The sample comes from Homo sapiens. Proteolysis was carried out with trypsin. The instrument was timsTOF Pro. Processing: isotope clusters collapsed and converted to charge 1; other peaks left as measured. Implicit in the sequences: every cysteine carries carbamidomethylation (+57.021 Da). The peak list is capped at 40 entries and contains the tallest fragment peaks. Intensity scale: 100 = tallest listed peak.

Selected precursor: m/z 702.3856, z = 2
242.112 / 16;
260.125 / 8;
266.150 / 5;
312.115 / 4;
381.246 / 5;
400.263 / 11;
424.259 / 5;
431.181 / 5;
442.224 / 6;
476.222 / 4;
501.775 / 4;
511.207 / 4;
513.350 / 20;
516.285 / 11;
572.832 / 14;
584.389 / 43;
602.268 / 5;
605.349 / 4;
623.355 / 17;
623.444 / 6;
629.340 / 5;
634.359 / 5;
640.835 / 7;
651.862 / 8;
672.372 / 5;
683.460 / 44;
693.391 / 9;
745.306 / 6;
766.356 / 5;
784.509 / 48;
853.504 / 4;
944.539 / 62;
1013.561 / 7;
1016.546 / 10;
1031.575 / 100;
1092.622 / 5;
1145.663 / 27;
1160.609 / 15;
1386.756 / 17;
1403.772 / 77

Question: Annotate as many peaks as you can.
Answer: 400.263 (y3) | 513.350 (y4) | 584.389 (y5) | 683.460 (y6) | 784.509 (y7) | 944.539 (y8) | 1031.575 (y9) | 516.285 (y9^2) | 572.832 (y10^2) | 623.355 (y11^2) | 651.862 (y12^2) | 260.125 (b3) | 1160.609 (b11) | 629.340 (b12^2) | 1013.561 (y9-18) | 242.112 (b3-18) | 442.224 (b5-18) | 602.268 (b6-18) | 693.391 (precursor-18^2) | 1403.772 (precursor)

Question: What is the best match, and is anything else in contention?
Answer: TGTLSCTVALRPK
Chance of being right: 99%
Other contenders: none

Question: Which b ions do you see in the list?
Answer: b3, b11 and b12.

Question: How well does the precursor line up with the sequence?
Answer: From the calculated m/z, 702.3874, an error of -2.6 ppm follows.

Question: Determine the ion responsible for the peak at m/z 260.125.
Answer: The m/z 260.125 peak is b3, meaning the first 3 residues (TGT), charge 1+.

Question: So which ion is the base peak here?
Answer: m/z 1031.575 is labelled y9, which refers to the last 9 residues (SCTVALRPK), charge 1+.